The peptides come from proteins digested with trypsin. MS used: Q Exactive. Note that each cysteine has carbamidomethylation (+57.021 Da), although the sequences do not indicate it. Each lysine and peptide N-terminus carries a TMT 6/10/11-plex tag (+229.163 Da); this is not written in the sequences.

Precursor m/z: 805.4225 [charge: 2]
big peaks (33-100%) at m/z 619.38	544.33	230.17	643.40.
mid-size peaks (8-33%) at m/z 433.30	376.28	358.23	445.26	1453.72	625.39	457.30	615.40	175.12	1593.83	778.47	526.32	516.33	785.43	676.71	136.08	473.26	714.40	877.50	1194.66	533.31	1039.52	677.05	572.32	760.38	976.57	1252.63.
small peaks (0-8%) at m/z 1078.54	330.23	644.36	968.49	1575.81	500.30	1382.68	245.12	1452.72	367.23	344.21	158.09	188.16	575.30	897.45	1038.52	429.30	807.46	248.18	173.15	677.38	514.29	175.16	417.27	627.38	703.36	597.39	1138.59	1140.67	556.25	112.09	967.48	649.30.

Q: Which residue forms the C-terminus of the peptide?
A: Arginine, symbol R.

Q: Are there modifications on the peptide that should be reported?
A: The answer is no.

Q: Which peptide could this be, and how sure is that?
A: ENVAAAYEASLSR - 0.98

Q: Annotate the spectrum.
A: [(175.12, "y1+"), (533.31, "y5+"), (967.48, "y9+"), (1038.52, "y10+"), (473.26, "b2+"), (572.32, "b3+"), (714.40, "b5+"), (785.43, "b6+"), (158.09, "y1-NH3+"), (245.12, "y2-NH3+"), (445.26, "a2+"), (544.33, "a3+"), (112.09, "immonium R-NH3"), (136.08, "immonium Y"), (230.17, "whole tag")]

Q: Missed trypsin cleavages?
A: Zero.

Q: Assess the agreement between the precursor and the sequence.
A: Since the calculated m/z is 805.4228, the error works out to -0.4 ppm.